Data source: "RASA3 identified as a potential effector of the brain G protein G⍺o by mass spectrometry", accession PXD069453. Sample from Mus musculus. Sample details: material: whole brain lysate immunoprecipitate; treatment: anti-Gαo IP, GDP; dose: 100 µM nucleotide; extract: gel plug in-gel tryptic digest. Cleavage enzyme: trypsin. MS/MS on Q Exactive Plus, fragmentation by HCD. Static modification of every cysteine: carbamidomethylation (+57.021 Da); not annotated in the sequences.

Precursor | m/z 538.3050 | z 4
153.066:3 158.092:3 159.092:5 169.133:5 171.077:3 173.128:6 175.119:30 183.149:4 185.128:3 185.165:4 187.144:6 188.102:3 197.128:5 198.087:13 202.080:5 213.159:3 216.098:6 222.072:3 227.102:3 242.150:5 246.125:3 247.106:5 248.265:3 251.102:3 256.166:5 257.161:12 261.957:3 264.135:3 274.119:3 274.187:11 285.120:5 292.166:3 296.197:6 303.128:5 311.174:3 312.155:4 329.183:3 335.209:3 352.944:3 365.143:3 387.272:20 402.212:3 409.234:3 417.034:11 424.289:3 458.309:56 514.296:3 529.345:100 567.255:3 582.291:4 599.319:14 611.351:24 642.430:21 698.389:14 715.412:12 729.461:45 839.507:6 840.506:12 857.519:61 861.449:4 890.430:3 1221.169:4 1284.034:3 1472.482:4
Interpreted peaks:
175.12,y1
274.19,y2
387.27,y3
458.31,y4
529.35,y5
642.43,y6
729.46,y7
857.52,y8
715.41,b6
158.09,y1-NH3
257.16,y2-NH3
839.51,y8-H2O
274.12,b2-H2O
402.21,b3-H2O
599.32,b5-NH3
698.39,b6-NH3
861.45,b7-NH3
582.29,b10-NH3^2
264.14,a2
169.13,int PV-CO
185.13,int LA
185.17,int IV-CO
188.10,int NT-CO
197.13,int PV
198.09,int NT-H2O
202.08,int SN
213.16,int IV
216.10,int NT
242.15,int IQ
251.10,int YS
256.17,int LAA
285.12,int SNT-H2O
292.17,int YK
296.20,int PVV
303.13,int SNT
311.17,int NTI-H2O
329.18,int NTI
365.14,int YSN
424.29,int KPVV
Putative IDs: {"QYKPVVYSNTIQSLAAIVR": "99%"}
Molecular formula: C98H160N26O28
Share of listed intensity explained: 80%
Backbone bonds with an ion: 9 of 18
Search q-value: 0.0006
Taxon: Mus musculus
Precursor neutral mass: 2149.191 Da
Residues whose order the peaks leave open: Q1-V6, Y7-I11